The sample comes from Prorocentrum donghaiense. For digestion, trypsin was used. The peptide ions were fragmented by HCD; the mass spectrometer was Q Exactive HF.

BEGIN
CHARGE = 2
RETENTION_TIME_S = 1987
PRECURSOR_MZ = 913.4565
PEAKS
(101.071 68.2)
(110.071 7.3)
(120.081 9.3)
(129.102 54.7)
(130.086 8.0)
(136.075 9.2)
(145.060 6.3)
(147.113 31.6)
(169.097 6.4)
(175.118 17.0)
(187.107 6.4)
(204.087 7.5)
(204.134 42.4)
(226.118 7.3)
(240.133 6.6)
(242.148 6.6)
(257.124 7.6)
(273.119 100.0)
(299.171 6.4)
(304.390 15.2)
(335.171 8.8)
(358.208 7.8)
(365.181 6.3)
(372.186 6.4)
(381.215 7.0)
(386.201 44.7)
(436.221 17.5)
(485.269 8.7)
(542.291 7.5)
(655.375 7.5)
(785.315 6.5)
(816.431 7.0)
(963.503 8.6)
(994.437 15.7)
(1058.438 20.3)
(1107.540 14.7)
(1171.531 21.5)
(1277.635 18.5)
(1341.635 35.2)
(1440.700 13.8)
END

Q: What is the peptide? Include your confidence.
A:
#1 SGQIVGILKEM[+15.9949]SDTM[+15.9949]GK, probability 99%

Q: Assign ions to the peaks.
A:
y_1 +K 147.113
y_2 +G 204.134
y_9 1058.438
y_10 +L 1171.531
y_12 +GI 1341.635
y_13 +V 1440.700
b_2 +SG 145.060
b_3 +Q 273.119
b_4 +I 386.201
b_5 +V 485.269
b_6 +G 542.291
b_7 +I 655.375
y_1-H2O 129.102
y_1-NH3 130.086
y_2-NH3 187.107
y_12-CH4SO 1277.635
a_4 358.208
int(QI) 242.148
int(GQI) 299.171
imm. Q 101.071

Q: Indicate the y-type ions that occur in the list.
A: y1, y2, y9, y10, y12 and y13.

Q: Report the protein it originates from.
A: Phage tail tape measure protein (PCOR1329_LOCUS15787, A0ABN9R484, Prorocentrum cordatum), residues 46 to 62.

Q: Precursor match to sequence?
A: Compared with the calculated m/z (913.4553), the error amounts to +1.3 ppm.

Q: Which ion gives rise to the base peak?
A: It is b_3 at m/z 273.119: the first 3 residues (SGQ), charge 1+.